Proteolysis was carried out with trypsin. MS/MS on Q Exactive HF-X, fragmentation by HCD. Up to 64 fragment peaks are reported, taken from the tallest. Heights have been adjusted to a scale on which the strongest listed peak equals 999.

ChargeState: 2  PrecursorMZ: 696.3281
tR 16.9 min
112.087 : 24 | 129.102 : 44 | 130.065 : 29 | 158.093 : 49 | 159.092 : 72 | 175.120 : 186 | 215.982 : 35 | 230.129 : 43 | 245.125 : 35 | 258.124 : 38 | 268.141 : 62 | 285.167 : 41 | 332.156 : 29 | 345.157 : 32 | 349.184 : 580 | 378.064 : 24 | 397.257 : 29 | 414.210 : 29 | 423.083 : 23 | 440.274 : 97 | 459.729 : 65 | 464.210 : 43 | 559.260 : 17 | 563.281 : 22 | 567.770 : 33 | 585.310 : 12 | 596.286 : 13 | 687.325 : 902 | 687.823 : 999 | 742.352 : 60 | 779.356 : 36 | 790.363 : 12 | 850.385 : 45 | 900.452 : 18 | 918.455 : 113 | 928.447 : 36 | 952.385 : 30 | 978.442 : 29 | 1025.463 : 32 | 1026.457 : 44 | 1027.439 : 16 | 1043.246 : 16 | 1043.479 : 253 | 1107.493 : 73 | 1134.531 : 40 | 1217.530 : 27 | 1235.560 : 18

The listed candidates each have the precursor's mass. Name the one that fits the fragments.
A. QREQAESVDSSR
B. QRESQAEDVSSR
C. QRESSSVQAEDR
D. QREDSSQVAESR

A: QREQAESVDSSR. b and y ions matched to peaks: 14 for A, 9 for B, 6 for C and 6 for D.

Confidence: 0.99
Peaks accounted for: precursor-NH3²⁺ (687.823); precursor-H2O²⁺ (687.325); y3 (349.184); b9 (1043.479); y1 (175.120); y10 (1107.493); b2-NH3 (268.141); b6 (742.352); y1-NH3 (158.093); y8 (850.385); b9-NH3 (1026.457); y4 (464.210); b2 (285.167); b8 (928.447); y7 (779.356); y2-NH3 (245.125); b9-H2O (1025.463); b3 (414.210); y9 (978.442); y3-NH3 (332.156); b11 (1217.530); Imm-R-NH3 (112.087); y5 (563.281); a8 (900.452); b5-NH3 (596.286)